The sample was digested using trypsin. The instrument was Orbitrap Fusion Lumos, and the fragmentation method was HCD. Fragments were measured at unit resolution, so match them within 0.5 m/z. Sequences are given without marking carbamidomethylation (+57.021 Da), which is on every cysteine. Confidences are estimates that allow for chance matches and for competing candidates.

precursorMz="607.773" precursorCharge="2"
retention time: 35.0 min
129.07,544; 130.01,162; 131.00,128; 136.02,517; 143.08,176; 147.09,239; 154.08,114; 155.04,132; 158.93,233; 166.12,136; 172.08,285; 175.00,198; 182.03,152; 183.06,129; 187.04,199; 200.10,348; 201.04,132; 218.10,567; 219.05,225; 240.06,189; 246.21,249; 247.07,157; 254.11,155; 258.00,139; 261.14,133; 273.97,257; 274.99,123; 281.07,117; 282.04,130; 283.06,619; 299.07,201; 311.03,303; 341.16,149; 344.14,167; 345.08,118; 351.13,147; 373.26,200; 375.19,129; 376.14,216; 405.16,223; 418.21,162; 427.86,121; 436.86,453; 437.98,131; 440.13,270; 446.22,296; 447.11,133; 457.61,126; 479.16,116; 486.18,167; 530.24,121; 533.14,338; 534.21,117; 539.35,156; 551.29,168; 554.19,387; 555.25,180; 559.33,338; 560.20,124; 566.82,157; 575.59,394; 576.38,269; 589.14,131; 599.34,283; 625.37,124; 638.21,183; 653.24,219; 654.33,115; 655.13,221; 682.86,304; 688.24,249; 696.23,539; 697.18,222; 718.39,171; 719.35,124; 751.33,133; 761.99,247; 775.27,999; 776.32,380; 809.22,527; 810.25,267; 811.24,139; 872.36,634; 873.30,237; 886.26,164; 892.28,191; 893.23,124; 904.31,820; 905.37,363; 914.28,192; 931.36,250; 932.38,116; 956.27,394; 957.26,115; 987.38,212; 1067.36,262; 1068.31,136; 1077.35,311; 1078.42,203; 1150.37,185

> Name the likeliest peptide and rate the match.
M(+15.99)YESELAEAR
Estimated confidence: confident, 99%

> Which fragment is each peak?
{"136.02": "immonium Y", "175.00": "y1", "246.21": "y2", "283.06": "a2", "311.03": "b2", "375.19": "y3", "440.13": "b3", "446.22": "y4", "559.33": "y5", "560.20": "y5 13C", "638.21": "b5-18", "688.24": "y6", "751.33": "b6-18", "775.27": "y7", "776.32": "y7 13C", "904.31": "y8", "905.37": "y8 13C", "1067.36": "y9", "1068.31": "y9 13C"}

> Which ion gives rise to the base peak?
Ion y7 is the peak at m/z 775.27: the last 7 residues (SELAEAR), charge 1+.

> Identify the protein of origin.
Lamin (A0A913XHC1), residues 86 to 95.

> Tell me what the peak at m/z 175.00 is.
The peak at m/z 175.00 belongs to y1, i.e. the last residue (R), charge 1+.

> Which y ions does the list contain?
y1, y2, y3, y4, y5, y6, y7, y8 and y9.